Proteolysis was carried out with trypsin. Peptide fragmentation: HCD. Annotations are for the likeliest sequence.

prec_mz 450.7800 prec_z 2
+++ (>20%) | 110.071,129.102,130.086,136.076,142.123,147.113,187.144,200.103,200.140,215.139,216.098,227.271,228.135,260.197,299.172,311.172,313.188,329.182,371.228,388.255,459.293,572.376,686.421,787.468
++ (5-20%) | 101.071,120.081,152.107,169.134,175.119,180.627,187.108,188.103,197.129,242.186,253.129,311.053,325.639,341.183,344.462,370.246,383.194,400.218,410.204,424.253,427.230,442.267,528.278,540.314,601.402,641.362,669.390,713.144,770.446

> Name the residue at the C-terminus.
Lysine, symbol K.

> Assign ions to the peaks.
{"y1": 147.113, "y2": 260.197, "y3": 388.255, "y4": 459.293, "y5": 572.376, "y6": 686.421, "y7": 787.468, "b2": 215.139, "b3": 329.182, "b4": 442.267, "b6": 641.362, "y1-H2O": 129.102, "y1-NH3": 130.086, "y2-H2O": 242.186, "y3-H2O": 370.246, "y3-NH3": 371.228, "y6-NH3": 669.390, "y7-NH3": 770.446, "b2-H2O": 197.129, "b3-H2O": 311.172, "b4-H2O": 424.253, "a2": 187.144, "TN-CO internal": 188.103, "AQ internal": 200.103, "NI-CO internal": 200.140, "TN internal": 216.098, "NI internal": 228.135, "NIA internal": 299.172, "IAQ internal": 313.188, "TNIA internal": 400.218, "NIAQ internal": 427.230, "Q immonium": 101.071}

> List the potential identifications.
ITNIAQLK
Conf.: fairly high, 95%

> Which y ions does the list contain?
y1, y2, y3, y4, y5, y6 and y7.

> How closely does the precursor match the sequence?
+1.6 ppm, based on a calculated m/z of 450.7793.

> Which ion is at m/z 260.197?
m/z 260.197 is due to y2, that is, the last 2 residues (LK), charge 1+.